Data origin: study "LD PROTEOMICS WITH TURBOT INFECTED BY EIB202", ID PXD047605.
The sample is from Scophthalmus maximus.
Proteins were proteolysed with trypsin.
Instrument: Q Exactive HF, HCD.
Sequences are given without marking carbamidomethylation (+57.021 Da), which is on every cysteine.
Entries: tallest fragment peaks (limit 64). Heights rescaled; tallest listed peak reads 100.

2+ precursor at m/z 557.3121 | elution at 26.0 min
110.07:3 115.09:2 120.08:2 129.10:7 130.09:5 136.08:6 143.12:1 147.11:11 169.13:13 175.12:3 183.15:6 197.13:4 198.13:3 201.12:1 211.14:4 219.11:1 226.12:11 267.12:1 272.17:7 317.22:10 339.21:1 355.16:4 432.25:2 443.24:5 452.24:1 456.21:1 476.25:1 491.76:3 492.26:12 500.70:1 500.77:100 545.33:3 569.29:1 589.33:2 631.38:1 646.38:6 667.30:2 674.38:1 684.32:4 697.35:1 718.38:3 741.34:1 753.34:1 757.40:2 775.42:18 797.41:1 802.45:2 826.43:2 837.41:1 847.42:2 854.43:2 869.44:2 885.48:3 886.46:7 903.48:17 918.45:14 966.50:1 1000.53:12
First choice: IPQETLDGLK
Confidence: 99%
Modified residues: none; Chemical formula: C49H84N12O17; Calculated monoisotopic mass: 1112.6077 Da; Error: +1.7 ppm; Intensity explained: 77%; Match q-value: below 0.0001; Order taken from the database: none
Fragment annotation: 500.77 is y9 2+ | 775.42 is y7 | 903.48 is y8 | 492.26 is y9-NH3 2+ | 1000.53 is y9 | 226.12 is internal-PQ | 147.11 is y1 | 317.22 is y3 | 886.46 is y8-NH3 | 129.10 is y1-H2O | 646.38 is y6 | 183.15 is a2 | 443.24 is y8-H2O 2+ | 130.09 is y1-NH3 | 684.32 is internal-PQETLD | 355.16 is internal-PQE | 211.14 is b2 | 491.76 is y9-H2O 2+ | 545.33 is y5 | 885.48 is y8-H2O | 198.13 is internal-PQ-CO | 757.40 is y7-H2O | 432.25 is y4 | 854.43 is b8 | 826.43 is a8 | 569.29 is b5 | 797.41 is b7 | 452.24 is y8 2+ | 456.21 is internal-PQET | 339.21 is b3 | 837.41 is b8-NH3